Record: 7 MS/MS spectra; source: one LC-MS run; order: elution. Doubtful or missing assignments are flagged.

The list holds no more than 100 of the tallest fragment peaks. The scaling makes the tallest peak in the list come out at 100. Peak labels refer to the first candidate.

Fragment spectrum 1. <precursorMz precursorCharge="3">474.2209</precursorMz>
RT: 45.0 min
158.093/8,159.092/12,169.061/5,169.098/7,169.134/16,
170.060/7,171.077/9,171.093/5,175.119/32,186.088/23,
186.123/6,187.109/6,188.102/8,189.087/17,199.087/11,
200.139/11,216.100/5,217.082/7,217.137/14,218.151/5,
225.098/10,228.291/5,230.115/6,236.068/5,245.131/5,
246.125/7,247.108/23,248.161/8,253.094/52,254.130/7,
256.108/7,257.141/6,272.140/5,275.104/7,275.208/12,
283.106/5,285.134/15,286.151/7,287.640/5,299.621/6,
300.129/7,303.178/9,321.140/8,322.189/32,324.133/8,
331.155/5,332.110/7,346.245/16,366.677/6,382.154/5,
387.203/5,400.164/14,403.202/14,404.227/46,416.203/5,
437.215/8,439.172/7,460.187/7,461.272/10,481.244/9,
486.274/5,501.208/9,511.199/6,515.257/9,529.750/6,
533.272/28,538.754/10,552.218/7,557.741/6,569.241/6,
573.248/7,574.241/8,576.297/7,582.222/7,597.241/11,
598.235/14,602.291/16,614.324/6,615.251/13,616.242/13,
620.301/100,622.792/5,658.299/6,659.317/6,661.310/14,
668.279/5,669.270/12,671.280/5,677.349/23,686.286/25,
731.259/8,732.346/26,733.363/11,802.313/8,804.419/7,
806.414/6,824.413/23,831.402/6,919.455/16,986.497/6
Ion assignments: y2 275.208 | y3 346.245 | y4 461.272 | y5 576.297 | y6 677.349 | y7 824.413 | y8 2+ 481.244 | y9 2+ 538.754 | b3 460.187 | b4 597.241 | y7-H2O 806.414 | y9-H2O 2+ 529.750 | y10-H2O 2+ 622.792 | Imm-W 159.092
Call: [+57.0215]-TWDHFTDDAKK
Confidence in the match: 0.35
Close rivals: something unlisted [0.65]

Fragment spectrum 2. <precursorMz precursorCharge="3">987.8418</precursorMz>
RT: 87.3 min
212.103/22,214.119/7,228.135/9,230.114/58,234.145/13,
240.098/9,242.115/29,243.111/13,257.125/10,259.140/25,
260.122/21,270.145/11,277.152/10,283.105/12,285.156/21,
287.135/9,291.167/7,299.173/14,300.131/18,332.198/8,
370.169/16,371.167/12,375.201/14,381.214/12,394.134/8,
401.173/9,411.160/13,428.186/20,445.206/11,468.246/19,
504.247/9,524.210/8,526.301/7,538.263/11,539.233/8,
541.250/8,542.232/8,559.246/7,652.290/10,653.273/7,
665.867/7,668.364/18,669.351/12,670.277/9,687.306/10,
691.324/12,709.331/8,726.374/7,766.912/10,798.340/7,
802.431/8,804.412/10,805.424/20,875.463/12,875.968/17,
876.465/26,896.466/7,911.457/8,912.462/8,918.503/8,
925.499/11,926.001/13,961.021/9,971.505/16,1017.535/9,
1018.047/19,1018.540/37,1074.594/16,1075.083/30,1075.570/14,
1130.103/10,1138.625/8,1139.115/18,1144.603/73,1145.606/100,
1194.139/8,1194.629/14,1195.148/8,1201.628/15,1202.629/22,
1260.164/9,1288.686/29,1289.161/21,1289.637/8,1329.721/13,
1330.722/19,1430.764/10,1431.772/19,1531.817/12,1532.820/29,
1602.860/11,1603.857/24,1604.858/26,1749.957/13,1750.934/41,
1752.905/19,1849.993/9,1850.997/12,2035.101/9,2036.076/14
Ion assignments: y2 234.145 | y3 381.214 | y4 468.246 | y5 2+ 291.167 | y6 668.364 | y7 805.424 | y8 918.503 | y10 1144.603 | y11 1329.721 | y12 1430.764 | y13 1531.817 | y14 1602.860 | y15 2+ 875.463 | y18 2+ 1017.535 | b3 260.122 | b5 445.206 | b6 559.246 | b7 687.306 | b3-H2O 242.115 | b4-H2O 370.169 | b7-NH3 670.277 | b8-NH3 798.340 | internal-NAV 285.156 | internal-TQG 287.135 | internal-INA 299.173 | internal-QGN 300.131 | internal-NQQ 371.167 | y15 2+ isotope 875.968 | y15 2+ 2nd isotope 876.465 | y10 isotope 1145.606 | y11 isotope 1330.722
Call: SATQGNQQINAVFATTK[+57.0215]PEIHSLSFSK
Confidence in the match: 0.75
Close rivals: something unlisted [0.25]

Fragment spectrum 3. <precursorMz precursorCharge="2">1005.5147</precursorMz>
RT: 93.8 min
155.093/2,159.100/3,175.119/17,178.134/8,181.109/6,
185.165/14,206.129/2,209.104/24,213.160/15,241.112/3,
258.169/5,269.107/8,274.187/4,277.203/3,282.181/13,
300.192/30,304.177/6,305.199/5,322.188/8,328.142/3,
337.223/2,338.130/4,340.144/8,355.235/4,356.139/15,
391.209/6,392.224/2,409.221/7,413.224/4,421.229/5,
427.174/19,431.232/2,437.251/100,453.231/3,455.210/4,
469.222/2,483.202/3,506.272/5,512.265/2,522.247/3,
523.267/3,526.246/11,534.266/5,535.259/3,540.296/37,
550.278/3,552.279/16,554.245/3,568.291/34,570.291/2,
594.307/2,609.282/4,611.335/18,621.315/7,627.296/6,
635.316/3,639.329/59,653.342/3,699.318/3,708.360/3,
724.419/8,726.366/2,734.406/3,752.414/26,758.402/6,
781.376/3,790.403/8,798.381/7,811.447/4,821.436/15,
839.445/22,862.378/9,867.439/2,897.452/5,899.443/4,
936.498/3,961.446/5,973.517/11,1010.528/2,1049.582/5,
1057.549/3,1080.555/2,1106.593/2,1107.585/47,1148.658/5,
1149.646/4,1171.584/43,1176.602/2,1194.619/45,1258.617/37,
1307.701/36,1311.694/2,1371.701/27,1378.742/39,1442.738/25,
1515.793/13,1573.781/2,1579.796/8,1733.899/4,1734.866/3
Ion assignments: y1 175.119 | y2 274.187 | y3 437.251 | y4 552.279 | y5 699.318 | y6 862.378 | y7 961.446 | y9 1171.584 | y10 1258.617 | y11 1371.701 | y12 1442.738 | y13 1579.796 | y13 2+ 790.403 | y15 2+ 899.443 | b2 213.160 | b3 300.192 | b4 431.232 | b5 568.291 | b6 639.329 | b7 752.414 | b8 839.445 | b9 936.498 | b10 1049.582 | b11 1148.658 | b14 1573.781 | y4-H2O 534.266 | y5-CH4SO 635.316 | y6-CH4SO 798.381 | y7-CH4SO 897.452 | y8-CH4SO 1010.528 | y9-CH4SO 1107.585 | y10-CH4SO 1194.619 | y11-CH4SO 1307.701 | y12-CH4SO 1378.742 | y13-CH4SO 1515.793 | y13-CH4SO 2+ 758.402 | y15-CH4SO 2+ 867.439 | b3-H2O 282.181 | b4-H2O 413.224 | b5-H2O 550.278 | b6-H2O 621.315 | b7-H2O 734.406 | b8-H2O 821.436 | a2 185.165 | a5 540.296 | a6 611.335 | a7 724.419 | a8 811.447 | precursor-CH4SO 2+ 973.517 | internal-HA-CO 181.109 | internal-HA 209.104 | internal-MH-CO 241.112 | internal-MH 269.107 | internal-HAL 322.188 | internal-SMH-H2O 338.130 | internal-MHA 340.144 | internal-SMH 356.139 | internal-HALS 409.221 | internal-SMHA 427.174 | internal-MHAL 453.231 | internal-VSMH 455.210
Call: IVSMHALSPIVYM[+15.9949]N[+0.9840]YVR
Confidence in the match: 0.99
Close rivals: none
Elemental formula: C91H144N22O25S2; Error: +1.7 ppm

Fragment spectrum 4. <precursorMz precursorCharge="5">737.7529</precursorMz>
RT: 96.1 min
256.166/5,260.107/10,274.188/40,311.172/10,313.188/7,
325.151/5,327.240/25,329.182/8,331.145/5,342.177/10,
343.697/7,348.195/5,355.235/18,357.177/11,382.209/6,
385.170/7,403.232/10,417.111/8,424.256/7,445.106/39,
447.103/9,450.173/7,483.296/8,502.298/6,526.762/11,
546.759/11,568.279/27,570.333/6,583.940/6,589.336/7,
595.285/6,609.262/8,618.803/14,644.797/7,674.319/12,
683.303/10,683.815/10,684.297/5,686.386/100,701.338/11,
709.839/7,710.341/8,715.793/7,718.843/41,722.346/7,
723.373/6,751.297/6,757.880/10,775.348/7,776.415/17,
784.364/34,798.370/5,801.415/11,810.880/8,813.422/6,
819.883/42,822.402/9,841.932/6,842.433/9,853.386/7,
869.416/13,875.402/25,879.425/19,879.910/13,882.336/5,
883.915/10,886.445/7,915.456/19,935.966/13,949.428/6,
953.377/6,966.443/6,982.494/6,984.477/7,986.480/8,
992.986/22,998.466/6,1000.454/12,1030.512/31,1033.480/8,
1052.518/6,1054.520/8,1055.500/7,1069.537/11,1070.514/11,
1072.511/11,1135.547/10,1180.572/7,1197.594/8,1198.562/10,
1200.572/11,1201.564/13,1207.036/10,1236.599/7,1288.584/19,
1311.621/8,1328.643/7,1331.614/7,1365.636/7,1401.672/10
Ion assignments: y2 274.188 | y3 403.232 | y4 502.298 | y5 589.336 | y6 686.386 | y6 2+ 343.697 | y7 801.415 | y8 915.456 | y9 1052.518 | y9 2+ 526.762 | b4 355.235 | b5 483.296 | b6 570.333 | b15 2+ 776.415 | b16 2+ 841.932 | b17 2+ 935.966 | b27 3+ 1000.454 | y10-H2O 1135.547 | y10-H2O 2+ 568.279 | a4 327.240 | internal-AAI 256.166 | internal-IQS-H2O 311.172 | internal-AIQ 313.188 | internal-IQS 329.182 | internal-QAM 331.145 | internal-SIF 348.195 | b16 2+ isotope 842.433
Call: VAAIQSIFISHPTGEMM[+57.0215]QAMAEMTHNDPSVEVR
Confidence in the match: 0.20
Close rivals: VAAIQSIFISHPTGEMMQAMAEM[+57.0215]THNDPSVEVR [0.05]; VAAIQSIFISHPTGEMMQAM[+57.0215]AEMTHNDPSVEVR [0.05]; something unlisted [0.70]

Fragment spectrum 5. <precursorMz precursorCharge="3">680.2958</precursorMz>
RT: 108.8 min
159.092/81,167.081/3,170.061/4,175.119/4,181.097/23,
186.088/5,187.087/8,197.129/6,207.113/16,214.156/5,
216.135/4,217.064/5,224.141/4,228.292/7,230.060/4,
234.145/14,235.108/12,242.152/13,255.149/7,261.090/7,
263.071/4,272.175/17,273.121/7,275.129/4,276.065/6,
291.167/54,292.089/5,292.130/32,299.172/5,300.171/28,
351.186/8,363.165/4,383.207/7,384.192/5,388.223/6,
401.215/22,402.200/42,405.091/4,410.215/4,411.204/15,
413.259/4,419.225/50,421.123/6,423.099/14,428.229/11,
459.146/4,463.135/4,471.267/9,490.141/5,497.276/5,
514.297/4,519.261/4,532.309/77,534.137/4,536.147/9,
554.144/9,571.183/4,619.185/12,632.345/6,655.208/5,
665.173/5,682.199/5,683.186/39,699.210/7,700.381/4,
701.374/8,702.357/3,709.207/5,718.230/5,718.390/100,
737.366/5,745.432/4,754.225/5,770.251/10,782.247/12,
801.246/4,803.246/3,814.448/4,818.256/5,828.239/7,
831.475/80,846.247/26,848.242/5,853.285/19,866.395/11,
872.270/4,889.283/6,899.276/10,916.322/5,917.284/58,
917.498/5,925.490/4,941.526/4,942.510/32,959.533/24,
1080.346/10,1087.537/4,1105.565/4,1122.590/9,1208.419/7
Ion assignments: y2 234.145 | y3 291.167 | y4 419.225 | y5 532.309 | y6 718.390 | y7 831.475 | y8 959.533 | y9 1122.590 | b2 263.071 | b3 423.099 | b4 554.144 | b5 683.186 | b6 846.247 | b7 917.284 | b8 1080.346 | b9 1208.419 | y2-H2O 216.135 | y4-H2O 401.215 | y4-NH3 402.200 | y5-H2O 514.297 | y6-H2O 700.381 | y6-NH3 2+ 351.186 | y7-NH3 814.448 | y8-H2O 941.526 | y8-NH3 942.510 | y8-H2O 2+ 471.267 | y9-NH3 1105.565 | b3-H2O 405.091 | b4-CH4SO 490.141 | b5-CH4SO 619.185 | b5-H2O 665.173 | b6-CH4SO 782.247 | b6-H2O 828.239 | b7-CH4SO 853.285 | b7-H2O 899.276 | a6 818.256 | internal-QG 186.088 | internal-YA-CO 207.113 | internal-QL-CO 214.156 | internal-YA 235.108 | internal-QL 242.152 | internal-ME 261.090 | internal-LW-CO 272.175 | internal-QGS 273.121 | internal-N[+0.9840]C[+57.0215] 276.065 | internal-YQ 292.130 | internal-LQG 299.172 | internal-LW 300.171 | internal-AYQ 363.165 | internal-C[+57.0215]ME 421.123 | internal-QLW 428.229 | internal-N[+0.9840]C[+57.0215]ME 536.147 | Imm-W 159.092
Call: M[+15.9949]N[+0.9840]C[+57.0215]MEYAYQLWLQGSK
Confidence in the match: 0.99
Close rivals: none
Elemental formula: C89H131N21O28S3; Error: +1.0 ppm

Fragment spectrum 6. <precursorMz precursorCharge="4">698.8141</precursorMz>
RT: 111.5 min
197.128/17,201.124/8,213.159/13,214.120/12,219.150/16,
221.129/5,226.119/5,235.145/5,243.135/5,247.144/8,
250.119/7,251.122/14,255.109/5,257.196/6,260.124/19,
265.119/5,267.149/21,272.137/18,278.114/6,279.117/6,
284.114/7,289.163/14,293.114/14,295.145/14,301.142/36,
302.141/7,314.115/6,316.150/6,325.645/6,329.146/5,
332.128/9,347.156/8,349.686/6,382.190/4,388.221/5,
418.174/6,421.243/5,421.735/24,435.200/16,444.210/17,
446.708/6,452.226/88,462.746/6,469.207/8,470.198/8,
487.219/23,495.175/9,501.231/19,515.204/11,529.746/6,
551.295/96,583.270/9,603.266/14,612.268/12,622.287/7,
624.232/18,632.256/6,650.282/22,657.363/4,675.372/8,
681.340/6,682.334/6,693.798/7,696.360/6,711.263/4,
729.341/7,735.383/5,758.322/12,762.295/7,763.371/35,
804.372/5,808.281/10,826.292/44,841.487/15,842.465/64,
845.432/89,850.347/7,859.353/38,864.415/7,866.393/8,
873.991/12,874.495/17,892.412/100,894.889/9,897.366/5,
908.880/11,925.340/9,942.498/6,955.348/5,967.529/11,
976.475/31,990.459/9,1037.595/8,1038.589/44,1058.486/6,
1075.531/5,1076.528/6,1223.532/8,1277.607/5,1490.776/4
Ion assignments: y2 289.163 | y3 452.226 | y4 551.295 | y5 2+ 349.686 | y6 845.432 | y7 976.475 | y8 1075.531 | y10 1277.607 | b2 301.142 | b3 487.219 | b4 650.282 | b4 2+ 325.645 | b5 763.371 | b5 2+ 382.190 | b6 892.412 | b6 2+ 446.708 | b9 1223.532 | b9 2+ 612.268 | b10 2+ 693.798 | b11 2+ 758.322 | b13 2+ 859.353 | b14 2+ 908.880 | y2-NH3 272.137 | y3-NH3 435.200 | y5-NH3 681.340 | b3-H2O 469.207 | b8-H2O 1058.486 | b8-H2O 2+ 529.746 | b9-H2O 2+ 603.266 | b13-H2O 2+ 850.347 | a4 622.287 | a6 864.415 | internal-FV-CO 219.150 | internal-LE 243.135 | internal-FV 247.144 | internal-YN-CO 250.119 | internal-MF-CO 251.122 | internal-YE-CO 265.119 | internal-FF-CO 267.149 | internal-YN 278.114 | internal-MF 279.117 | internal-YE 293.114 | internal-FF 295.145 | internal-PSM[+15.9949]-H2O 314.115 | internal-PSM[+15.9949] 332.128 | internal-YESD 495.175 | internal-PSM[+15.9949]YE 624.232 | internal-PSM[+15.9949]YES 711.263 | y8 isotope 1076.528
Call: [+26.0157]-HHWYLEPSM[+15.9949]YESDVMFFVYNR
Confidence in the match: 0.80
Close rivals: something unlisted [0.20]

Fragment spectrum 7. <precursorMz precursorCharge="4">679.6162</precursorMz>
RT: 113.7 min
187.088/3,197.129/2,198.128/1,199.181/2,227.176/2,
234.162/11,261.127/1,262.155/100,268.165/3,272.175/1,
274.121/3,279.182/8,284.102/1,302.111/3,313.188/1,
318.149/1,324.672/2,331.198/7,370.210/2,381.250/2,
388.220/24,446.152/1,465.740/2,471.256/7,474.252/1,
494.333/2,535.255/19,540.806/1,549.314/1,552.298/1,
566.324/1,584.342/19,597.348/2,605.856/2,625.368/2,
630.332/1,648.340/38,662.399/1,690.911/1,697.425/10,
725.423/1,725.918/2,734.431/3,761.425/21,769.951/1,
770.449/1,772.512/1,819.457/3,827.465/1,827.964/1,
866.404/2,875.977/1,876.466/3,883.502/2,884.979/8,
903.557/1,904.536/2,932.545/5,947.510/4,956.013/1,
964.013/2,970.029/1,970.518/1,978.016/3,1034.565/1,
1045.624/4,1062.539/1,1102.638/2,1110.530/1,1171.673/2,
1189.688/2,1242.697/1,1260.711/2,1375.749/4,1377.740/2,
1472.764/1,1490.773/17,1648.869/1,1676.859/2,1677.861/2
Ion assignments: none
Call: unidentified

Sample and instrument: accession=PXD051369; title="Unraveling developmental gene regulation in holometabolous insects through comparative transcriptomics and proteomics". Sample from Bombyx mori. Experimental condition: material: whole animal; time: egg, freshly laid (white); stage: egg. The peptides come from proteins digested with trypsin. Which instrument and fragmentation? Orbitrap Exploris 480 and HCD.